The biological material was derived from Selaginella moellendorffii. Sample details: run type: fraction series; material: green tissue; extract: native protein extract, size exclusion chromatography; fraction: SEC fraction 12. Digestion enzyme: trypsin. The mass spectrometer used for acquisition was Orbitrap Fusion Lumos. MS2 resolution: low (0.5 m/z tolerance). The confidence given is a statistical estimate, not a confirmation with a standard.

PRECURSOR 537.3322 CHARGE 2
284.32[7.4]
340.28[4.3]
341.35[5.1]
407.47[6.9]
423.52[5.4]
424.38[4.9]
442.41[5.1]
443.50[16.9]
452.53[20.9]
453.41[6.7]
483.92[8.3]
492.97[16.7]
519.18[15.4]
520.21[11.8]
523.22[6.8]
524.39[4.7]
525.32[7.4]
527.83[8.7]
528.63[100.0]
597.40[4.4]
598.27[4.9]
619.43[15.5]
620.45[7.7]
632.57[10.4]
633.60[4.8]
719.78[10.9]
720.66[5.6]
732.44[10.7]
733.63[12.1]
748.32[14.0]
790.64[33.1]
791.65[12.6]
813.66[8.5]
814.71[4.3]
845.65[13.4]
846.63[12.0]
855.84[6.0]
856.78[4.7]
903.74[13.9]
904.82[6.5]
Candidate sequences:
#1 GLLGTVTTIAK, 99%
Molecular formula: C48H88N12O15 | Theoretical neutral mass: 1072.6492 Da | Intensity explained: 52% | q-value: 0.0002
Fragment assignments: 284.32 -> b3, 341.35 -> b4, 442.41 -> b5, 443.50 -> y9-H2O 2+, 452.53 -> y9 2+, 528.63 -> parent-H2O 2+, 632.57 -> y6, 633.60 -> y6 iso1, 733.63 -> y7, 790.64 -> y8, 791.65 -> y8 iso1, 903.74 -> y9, 904.82 -> y9 iso1